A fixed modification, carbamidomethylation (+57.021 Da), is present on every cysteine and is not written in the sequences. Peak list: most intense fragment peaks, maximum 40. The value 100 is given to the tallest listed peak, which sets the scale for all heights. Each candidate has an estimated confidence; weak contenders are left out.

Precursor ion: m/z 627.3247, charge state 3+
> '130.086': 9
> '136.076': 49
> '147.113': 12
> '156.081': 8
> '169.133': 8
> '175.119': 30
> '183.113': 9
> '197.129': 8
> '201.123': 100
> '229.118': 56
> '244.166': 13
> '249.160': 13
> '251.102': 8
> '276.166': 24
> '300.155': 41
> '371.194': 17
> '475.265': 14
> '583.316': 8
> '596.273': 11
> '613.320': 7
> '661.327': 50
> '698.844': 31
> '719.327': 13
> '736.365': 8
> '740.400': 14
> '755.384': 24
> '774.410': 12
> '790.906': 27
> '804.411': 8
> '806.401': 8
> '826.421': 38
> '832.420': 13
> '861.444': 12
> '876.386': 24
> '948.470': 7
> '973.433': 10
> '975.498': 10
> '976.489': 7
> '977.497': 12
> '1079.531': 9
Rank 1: DLAALGDKVNSLGETAQR and a sodium ion in place of a proton (+21.982 Da), position not fixed by the fragments
Probability correct: 90%
Source protein: Spectrin alpha chain, non-erythrocytic 1 (Sptan1, P16546)
Location: 1281-1298
Species: Mus musculus
Observed mass: 1878.952 Da
Peak labels:
- 201.12: a2
- 229.12: b2
- 661.33: y6
- 300.16: b3
- 826.42: y16²⁺
- 698.84: y13²⁺
- 175.12: y1
- 790.91: y15²⁺
- 755.38: y14²⁺
- 371.19: b4
- 475.27: y4
- 774.41: y7
- 861.44: y8
- 806.40: b8

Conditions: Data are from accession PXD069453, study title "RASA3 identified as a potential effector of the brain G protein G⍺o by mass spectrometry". The sample is from Mus musculus. The sample: material: whole brain lysate immunoprecipitate; treatment: anti-Gαo IP, GDP; dose: 100 µM nucleotide; extract: gel plug in-gel tryptic digest. Digestion was done with trypsin. These spectra were measured on Q Exactive Plus.